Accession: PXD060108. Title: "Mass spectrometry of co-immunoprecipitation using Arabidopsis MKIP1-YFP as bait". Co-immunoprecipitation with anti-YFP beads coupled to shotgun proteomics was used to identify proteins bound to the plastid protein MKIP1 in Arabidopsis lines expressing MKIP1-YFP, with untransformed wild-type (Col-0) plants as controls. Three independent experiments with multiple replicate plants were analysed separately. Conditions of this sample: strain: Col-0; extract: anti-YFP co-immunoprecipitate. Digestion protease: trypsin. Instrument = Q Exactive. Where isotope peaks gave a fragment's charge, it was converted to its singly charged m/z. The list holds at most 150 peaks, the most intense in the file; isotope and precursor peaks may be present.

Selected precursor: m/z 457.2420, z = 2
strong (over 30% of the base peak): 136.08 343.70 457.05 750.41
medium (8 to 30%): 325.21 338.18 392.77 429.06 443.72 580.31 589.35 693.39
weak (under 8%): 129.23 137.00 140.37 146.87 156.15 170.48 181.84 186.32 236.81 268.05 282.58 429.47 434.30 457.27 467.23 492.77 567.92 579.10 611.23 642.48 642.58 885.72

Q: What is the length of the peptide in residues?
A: Peptide length = 7 residues.

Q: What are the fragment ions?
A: 338.18 [y2 +YR] | 467.23 [y3 +E] | 580.31 [y4 +L] | 693.39 [y5 +L] | 750.41 [y6 +G] | 136.08 [imm Y]

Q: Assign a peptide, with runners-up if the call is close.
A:
1) YGLLEYR - near certain

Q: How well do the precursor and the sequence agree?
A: With a calculated m/z of 457.2425, the error comes to -1.2 ppm.